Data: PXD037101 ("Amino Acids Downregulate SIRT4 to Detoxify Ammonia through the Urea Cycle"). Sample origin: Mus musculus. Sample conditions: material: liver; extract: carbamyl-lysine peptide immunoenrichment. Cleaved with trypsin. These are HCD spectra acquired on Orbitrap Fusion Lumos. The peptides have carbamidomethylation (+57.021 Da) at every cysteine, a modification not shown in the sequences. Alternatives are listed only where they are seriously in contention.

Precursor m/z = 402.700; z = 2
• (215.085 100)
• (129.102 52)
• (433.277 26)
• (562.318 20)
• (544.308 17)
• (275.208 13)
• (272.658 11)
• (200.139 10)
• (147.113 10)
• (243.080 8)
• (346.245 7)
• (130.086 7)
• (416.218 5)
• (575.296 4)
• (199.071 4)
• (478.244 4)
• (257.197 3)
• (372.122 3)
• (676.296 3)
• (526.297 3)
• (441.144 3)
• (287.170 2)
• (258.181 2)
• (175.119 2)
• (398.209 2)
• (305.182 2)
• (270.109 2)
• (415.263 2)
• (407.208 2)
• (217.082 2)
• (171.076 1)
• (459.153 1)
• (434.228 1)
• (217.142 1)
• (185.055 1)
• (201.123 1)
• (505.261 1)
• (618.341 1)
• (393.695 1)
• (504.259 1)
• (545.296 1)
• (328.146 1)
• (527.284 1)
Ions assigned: 129.102 -> y1-H2O, 130.086 -> y1-NH3, 147.113 -> y1, 199.071 -> internal-ES-H2O, 200.139 -> y2-H2O, 201.123 -> y2-NH3, 215.085 -> a2, 217.082 -> internal-ES, 243.080 -> b2, 272.658 -> y5-H2O 2+, 287.170 -> y3-H2O, 305.182 -> y3, 393.695 -> parent-H2O 2+, 416.218 -> y4-H2O, 434.228 -> y4, 544.308 -> y5-H2O, 545.296 -> y5-NH3, 562.318 -> y5
Assignment: [Gln->pyro-Glu]-QMKESAK, probability 98%
Elemental formula: C33H57N9O12S | Cleavages seen: 4 of 6 | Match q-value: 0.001 | Protein: POTE ankyrin domain family member 1 (Potefam1, A0A8V5KX55) | Order not shown by the fragments: Q1-M2, S5-A6